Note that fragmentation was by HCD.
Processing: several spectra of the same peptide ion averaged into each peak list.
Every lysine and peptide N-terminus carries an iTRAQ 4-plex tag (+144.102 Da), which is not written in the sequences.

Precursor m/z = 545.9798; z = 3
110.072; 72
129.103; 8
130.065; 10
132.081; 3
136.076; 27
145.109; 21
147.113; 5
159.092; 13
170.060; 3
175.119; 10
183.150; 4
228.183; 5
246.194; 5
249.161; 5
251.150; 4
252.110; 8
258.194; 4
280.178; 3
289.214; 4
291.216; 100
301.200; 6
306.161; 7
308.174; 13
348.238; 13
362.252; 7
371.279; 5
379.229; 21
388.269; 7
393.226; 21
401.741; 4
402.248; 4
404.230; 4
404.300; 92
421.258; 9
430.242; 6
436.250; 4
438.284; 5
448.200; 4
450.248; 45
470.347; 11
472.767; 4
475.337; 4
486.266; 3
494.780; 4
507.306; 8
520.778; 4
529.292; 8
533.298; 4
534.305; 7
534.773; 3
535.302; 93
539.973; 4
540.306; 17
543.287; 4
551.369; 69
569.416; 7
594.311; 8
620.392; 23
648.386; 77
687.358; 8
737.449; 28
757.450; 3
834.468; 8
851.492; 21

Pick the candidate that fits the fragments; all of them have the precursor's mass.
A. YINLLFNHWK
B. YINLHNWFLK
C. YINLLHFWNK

Candidate B, YINLHNWFLK.

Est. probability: 99%
Peak identities:
- immonium H, 110.072
- immonium Y, 136.076
- cleaved tag, 145.109
- immonium W, 159.092
- internal LH, 251.150
- internal HN, 252.110
- a1, 280.178
- y1, 291.216
- b1, 308.174
- b5++, 393.226
- y2, 404.300
- b2, 421.258
- internal NWF, 448.200
- b6++, 450.248
- y6-NH3++, 486.266
- y6++, 494.780
- a3, 507.306
- b7-NH3++, 534.773
- b3, 535.302
- prec-H2O+++, 539.973
- prec-NH3+++, 540.306
- b7++, 543.287
- y3, 551.369
- a4, 620.392
- b4, 648.386
- y4, 737.449
- y5-NH3, 834.468
- y5, 851.492